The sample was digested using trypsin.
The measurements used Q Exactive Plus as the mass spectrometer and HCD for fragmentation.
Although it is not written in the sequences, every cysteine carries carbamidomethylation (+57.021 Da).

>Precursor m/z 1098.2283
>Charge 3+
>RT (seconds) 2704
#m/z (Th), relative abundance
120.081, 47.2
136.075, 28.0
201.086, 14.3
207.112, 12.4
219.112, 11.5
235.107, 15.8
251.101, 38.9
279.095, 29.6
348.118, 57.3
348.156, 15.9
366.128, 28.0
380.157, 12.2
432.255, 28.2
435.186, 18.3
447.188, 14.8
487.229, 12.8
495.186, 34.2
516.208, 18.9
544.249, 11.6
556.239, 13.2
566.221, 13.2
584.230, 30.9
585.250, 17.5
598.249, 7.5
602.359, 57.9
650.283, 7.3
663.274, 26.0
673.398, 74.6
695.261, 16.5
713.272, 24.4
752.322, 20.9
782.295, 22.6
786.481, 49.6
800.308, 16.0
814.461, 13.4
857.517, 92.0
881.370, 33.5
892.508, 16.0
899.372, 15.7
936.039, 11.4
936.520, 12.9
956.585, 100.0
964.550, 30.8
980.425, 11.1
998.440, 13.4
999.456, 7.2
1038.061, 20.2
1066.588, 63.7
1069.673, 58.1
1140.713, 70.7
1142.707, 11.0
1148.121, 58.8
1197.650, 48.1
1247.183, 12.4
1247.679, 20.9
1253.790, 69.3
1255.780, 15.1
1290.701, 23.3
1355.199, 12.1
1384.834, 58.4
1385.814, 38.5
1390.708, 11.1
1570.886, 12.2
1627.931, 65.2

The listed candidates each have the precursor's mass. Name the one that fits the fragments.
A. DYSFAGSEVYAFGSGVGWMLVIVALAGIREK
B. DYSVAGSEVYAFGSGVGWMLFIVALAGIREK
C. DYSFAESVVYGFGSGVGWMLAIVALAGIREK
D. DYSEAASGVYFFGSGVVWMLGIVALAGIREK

Final answer: C, DYSFAESVVYGFGSGVGWMLAIVALAGIREK. Matched b and y fragment ions: 11 for A, 9 for B, 30 for C and 9 for D.

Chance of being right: 99%
Peak annotations:
imm. F: 120.08
imm. Y: 136.08
internal-AE: 201.09
internal-SF-CO: 207.11
internal-FA: 219.11
internal-SF: 235.11
a2: 251.10
b2: 279.10
b3-H2O: 348.12
internal-FAE: 348.16
b3: 366.13
y3: 432.26
internal-SFAE: 435.19
b4-H2O: 495.19
a5: 556.24
b5-H2O: 566.22
b5: 584.23
y5: 602.36
y6: 673.40
b6-H2O: 695.26
b6: 713.27
b7-H2O: 782.30
y7: 786.48
b7: 800.31
y15 2+: 814.46
y8: 857.52
b8-H2O: 881.37
y17 2+: 892.51
b8: 899.37
y18 2+: 936.04
y9: 956.59
y19 2+: 964.55
b9-H2O: 980.43
b9: 998.44
y20 2+: 1038.06
y21 2+: 1066.59
y10: 1069.67
y11: 1140.71
y22 2+: 1148.12
y23 2+: 1197.65
y24 2+: 1247.18
y24 2+ isotope: 1247.68
y12: 1253.79
y25 2+: 1290.70
y26 2+: 1355.20
y13: 1384.83
y14: 1570.89
y15: 1627.93